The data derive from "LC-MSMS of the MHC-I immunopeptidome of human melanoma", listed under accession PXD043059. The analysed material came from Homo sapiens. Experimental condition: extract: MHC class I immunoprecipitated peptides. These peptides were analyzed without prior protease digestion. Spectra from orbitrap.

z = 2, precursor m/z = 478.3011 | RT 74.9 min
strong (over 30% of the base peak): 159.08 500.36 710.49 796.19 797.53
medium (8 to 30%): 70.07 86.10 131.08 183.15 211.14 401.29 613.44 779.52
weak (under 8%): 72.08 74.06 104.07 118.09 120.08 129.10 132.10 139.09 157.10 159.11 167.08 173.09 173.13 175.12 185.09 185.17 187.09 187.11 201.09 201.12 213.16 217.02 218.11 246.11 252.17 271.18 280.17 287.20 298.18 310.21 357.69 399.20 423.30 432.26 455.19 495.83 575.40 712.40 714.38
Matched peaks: 175.12 (y1), 401.29 (y3), 500.36 (y4), 613.44 (y5), 710.49 (y6), 797.53 (y7), 159.08 (b2), 246.11 (b3), 271.18 (y2-NH3), 779.52 (y7-H2O), 131.08 (a2), 218.11 (a3), 157.10 (internal SP-CO), 167.08 (internal SP-H2O), 183.15 (internal PL-CO), 185.09 (internal SP), 185.17 (internal LV-CO), 211.14 (internal PL), 213.16 (internal LV), 280.17 (internal SPL-H2O), 298.18 (internal SPL), 310.21 (internal PLV), 423.30 (internal PLVL), 70.07 (imm(P)), 72.08 (imm(V)), 86.10 (imm(L/I))
Ranking:
1. SASPLVLLR, probability 99%
Elemental formula: C43H78N12O12
Mass error: +1.5 ppm
Intensity explained: 82%
Source protein: Ubiquinone biosynthesis monooxygenase COQ6, mitochondrial (COQ6, Q9Y2Z9)
Protein positions: 437-445
Species: Homo sapiens
Measured neutral mass: 954.588 Da
Stretches of unproven order: S1-A2